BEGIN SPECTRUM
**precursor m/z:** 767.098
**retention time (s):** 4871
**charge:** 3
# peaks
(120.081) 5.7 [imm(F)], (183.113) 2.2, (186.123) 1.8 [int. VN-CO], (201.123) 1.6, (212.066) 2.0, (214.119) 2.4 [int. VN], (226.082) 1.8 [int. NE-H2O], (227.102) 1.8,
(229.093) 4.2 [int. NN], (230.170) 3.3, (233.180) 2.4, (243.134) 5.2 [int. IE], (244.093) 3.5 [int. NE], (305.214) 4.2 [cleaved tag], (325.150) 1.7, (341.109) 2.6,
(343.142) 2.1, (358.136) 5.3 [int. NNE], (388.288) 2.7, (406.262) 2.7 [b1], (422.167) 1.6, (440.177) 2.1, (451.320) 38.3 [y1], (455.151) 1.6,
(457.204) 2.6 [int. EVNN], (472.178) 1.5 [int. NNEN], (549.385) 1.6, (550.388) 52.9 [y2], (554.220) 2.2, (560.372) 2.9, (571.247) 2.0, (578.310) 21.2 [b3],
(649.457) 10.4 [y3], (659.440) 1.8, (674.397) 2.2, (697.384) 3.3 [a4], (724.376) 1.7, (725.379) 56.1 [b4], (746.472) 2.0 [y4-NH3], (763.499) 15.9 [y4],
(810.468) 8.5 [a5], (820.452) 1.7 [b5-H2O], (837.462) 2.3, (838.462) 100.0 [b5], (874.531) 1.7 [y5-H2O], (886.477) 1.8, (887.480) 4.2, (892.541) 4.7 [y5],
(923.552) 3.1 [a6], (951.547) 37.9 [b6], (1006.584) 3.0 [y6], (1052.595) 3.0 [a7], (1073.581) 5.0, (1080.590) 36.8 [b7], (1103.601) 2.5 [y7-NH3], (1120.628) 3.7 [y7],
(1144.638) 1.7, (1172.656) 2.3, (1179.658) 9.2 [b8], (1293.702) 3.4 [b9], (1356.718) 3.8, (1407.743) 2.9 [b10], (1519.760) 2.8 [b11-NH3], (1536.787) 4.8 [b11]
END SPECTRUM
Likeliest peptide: [TMTpro]-TGDFLIEVNNENVVK[TMTpro] - 0.99
PTMs: a TMTpro tag on the N-terminus and a TMTpro tag on K15
Chemical formula: C90[13C]14H169N21[15N]4O32
Monoisotopic mass: 2298.2717 Da
Cleavages seen: 13 of 14
From protein: SH3 and multiple ankyrin repeat domains protein 2 (Shank2, Q9QX74)
Position in protein: 303-317
Taxon: Rattus norvegicus

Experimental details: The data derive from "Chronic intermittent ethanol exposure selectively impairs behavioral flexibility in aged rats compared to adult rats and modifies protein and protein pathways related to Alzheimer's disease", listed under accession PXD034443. The sample derives from Rattus norvegicus. The sample: material: hippocampus; time: aged (70 weeks old at start); tmt mix: ethanol gavage and water gavage rats; fraction: 23. Protease: trypsin. The mass spectrometer used for acquisition was Q Exactive HF.